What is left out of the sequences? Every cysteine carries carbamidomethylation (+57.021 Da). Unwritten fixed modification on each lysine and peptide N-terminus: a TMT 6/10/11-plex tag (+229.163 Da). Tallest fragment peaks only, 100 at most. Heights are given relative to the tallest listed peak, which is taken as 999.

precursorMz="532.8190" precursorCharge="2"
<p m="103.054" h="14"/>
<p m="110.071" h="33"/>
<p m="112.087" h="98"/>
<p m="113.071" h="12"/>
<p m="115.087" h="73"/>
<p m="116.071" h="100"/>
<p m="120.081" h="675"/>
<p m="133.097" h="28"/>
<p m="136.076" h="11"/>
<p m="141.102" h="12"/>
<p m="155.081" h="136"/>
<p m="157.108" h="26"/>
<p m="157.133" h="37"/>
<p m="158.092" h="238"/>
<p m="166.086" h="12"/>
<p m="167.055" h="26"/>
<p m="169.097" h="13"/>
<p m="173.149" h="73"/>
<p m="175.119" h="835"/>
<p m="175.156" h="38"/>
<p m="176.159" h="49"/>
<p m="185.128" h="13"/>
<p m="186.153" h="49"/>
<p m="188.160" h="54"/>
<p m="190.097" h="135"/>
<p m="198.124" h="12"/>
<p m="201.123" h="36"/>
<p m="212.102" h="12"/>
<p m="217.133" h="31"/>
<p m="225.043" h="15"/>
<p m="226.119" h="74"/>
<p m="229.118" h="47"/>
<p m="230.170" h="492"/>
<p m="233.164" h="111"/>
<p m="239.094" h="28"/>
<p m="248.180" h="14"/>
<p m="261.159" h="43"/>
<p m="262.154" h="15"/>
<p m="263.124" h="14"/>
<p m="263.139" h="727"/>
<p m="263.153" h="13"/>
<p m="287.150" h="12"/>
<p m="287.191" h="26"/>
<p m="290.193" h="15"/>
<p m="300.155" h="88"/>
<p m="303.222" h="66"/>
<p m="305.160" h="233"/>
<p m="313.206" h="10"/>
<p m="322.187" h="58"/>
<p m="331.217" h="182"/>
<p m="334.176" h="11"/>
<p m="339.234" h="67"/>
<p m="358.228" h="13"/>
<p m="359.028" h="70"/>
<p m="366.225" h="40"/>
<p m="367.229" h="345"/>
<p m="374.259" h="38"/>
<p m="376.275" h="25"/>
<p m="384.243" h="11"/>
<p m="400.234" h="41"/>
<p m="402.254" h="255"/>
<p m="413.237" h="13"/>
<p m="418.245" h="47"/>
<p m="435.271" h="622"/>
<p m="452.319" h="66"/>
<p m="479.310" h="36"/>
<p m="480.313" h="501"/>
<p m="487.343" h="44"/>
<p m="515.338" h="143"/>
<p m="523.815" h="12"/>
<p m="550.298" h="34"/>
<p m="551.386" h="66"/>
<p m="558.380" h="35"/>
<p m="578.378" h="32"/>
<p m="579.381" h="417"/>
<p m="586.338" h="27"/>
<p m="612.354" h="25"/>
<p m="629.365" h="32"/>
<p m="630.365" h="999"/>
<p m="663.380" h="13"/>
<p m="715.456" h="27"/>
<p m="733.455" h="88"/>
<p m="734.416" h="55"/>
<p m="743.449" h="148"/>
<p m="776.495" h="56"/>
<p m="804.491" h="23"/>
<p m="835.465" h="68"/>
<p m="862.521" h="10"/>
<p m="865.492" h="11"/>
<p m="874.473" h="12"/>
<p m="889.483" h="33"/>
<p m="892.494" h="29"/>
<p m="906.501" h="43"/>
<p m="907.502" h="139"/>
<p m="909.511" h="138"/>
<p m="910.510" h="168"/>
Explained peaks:
175.12 → y1 +R
322.19 → y2 +F
435.27 → y3 +L
550.30 → y4 +D
663.38 → y5 +I
734.42 → y6 +A
331.22 → b1 +T
402.25 → b2 +A
515.34 → b3 +I
630.37 → b4 +D
743.45 → b5 +L
157.11 → y1-H2O
158.09 → y1-NH3
305.16 → y2-NH3
418.25 → y3-NH3
384.24 → b2-H2O
612.35 → b4-H2O
303.22 → a1
374.26 → a2
487.34 → a3
715.46 → a5
523.82 → precursor-H2O++
157.13 → AI-CO internal
185.13 → AI internal
201.12 → ID-CO internal
229.12 → ID internal
233.16 → LF-CO internal
261.16 → LF internal
300.16 → AID internal
413.24 → AIDL internal
112.09 → immonium R-NH3
120.08 → immonium F
230.17 → whole tag
What it could be:
#1 TAIDLFR (prob. 0.99)
Modified residues: only the fixed ones | Molecular formula: C46[13C]4H82N11[15N]O13 | Precursor error: +0.5 ppm | Bonds covered: 6 of 6 | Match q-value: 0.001 | Protein: Transforming growth factor-beta-induced protein ig-h3 (TGFBI, Q15582) | Taxon: Homo sapiens | Measured neutral mass: 1063.623 Da | Order taken from the database: none

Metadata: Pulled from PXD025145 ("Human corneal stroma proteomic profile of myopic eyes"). Sample origin: Homo sapiens. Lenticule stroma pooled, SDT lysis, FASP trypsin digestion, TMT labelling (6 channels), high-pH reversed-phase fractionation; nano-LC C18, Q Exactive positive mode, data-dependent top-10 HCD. Conditions of this sample: run type: fraction series; material: corneal stroma tissue (surgical lenticule); clinical group: myopia; tmt channels: low myopia (3 pools) and high myopia (3 pools); fraction: fraction 11. enzyme=trypsin. How were the spectra acquired? On Q Exactive, using HCD.